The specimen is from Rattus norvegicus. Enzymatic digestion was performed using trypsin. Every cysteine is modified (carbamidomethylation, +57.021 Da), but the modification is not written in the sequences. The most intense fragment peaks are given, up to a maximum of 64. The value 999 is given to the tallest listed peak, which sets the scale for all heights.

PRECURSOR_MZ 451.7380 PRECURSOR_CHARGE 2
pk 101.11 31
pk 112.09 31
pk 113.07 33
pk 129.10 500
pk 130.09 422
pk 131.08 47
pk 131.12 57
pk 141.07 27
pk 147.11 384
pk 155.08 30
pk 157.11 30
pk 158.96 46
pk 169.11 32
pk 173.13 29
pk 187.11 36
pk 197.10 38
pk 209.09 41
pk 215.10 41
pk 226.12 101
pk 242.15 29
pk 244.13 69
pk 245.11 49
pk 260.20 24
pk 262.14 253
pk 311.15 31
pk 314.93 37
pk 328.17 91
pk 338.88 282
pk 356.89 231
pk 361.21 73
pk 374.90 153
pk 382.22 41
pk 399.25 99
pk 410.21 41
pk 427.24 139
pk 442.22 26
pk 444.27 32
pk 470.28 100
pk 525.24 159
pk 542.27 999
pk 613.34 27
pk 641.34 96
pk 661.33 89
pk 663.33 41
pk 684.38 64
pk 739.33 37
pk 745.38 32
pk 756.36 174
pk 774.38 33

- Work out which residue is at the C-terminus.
  That is lysine (K).

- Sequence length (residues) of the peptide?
  8 residues long.

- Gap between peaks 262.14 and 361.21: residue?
  The gap is 99.07, which matches valine (V), residue mass 99.07.

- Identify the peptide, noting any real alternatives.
  RGNVDVDK (confidence 0.99)

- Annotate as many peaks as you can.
  101.11 = imm K, 112.09 = imm R-NH3, 129.10 = y1-H2O, 130.09 = y1-NH3, 147.11 = y1, 187.11 = int(VD-CO), 197.10 = b2-NH3, 215.10 = int(VD), 244.13 = y2-H2O, 245.11 = y2-NH3, 262.14 = y2, 311.15 = b3-NH3, 328.17 = b3, 361.21 = y3, 399.25 = a4, 410.21 = b4-NH3, 427.24 = b4, 525.24 = b5-NH3, 542.27 = b5, 613.34 = a6, 641.34 = b6, 739.33 = b7-NH3, 756.36 = b7

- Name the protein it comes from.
  Alpha-2u globulin (Mup5, Q9JJI2), residues 26 to 33.